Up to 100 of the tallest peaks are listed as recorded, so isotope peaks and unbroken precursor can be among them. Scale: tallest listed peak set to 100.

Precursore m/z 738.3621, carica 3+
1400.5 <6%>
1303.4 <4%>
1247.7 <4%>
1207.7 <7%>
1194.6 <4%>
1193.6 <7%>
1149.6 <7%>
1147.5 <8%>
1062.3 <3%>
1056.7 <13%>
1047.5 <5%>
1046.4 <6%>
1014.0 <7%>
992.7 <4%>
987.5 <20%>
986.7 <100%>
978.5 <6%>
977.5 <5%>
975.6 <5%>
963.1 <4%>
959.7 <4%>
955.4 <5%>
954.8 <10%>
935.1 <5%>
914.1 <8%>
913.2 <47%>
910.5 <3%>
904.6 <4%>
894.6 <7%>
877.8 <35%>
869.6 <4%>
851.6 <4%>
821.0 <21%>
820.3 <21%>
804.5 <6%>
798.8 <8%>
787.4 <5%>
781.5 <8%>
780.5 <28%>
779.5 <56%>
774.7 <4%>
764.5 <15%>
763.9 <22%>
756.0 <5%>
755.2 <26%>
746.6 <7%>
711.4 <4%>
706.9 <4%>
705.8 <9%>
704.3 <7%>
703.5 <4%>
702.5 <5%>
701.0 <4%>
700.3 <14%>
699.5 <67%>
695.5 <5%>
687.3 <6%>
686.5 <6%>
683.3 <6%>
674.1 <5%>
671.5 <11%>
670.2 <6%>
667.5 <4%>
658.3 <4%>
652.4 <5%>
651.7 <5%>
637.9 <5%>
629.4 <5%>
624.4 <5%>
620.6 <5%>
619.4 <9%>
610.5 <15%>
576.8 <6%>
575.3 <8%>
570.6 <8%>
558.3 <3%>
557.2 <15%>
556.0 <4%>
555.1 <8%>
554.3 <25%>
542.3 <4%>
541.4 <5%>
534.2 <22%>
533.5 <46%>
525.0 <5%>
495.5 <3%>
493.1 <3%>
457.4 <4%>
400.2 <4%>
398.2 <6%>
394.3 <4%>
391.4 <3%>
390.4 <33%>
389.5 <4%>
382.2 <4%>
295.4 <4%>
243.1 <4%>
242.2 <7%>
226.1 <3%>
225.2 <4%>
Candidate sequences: {"LQM(ox)ANLEPYNEDPKPQGPR": "99%"}
Precursor error: +2.8 ppm | Share of listed intensity explained: 47% | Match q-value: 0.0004 | Precursor neutral mass: 2212.064 Da
Matched peaks: 986.7 = y17++, 699.5 = y12++, 779.5 = y7, 913.2 = y16++, 877.8 = y15++, 390.4 = y7++, 780.5 = y7 13C, 755.2 = y13-H2O++ or y13-NH3++, 554.3 = y5, 763.9 = y13++, 820.3 = y14++, 557.2 = b5-NH3, 555.1 = y5 13C, 894.6 = y8, 242.2 = b2, 558.3 = b5-NH3 13C

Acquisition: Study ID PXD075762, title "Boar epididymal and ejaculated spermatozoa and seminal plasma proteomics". Derived from Sus scrofa domesticus. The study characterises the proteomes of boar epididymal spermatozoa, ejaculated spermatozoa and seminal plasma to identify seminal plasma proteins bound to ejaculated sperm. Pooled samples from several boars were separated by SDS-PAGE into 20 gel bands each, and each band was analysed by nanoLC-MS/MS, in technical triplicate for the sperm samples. Recorded for this sample: strain: Pietrain; material: epididymal spermatozoa; health: mature fertile; fraction: gel band 17; extract: SDS extraction, SDS-PAGE in-gel tryptic digest. Protease used: trypsin. The peptide ions were fragmented by CID; the mass spectrometer was LTQ Orbitrap Velos. Low-resolution MS/MS; allow 0.5 m/z on fragment masses.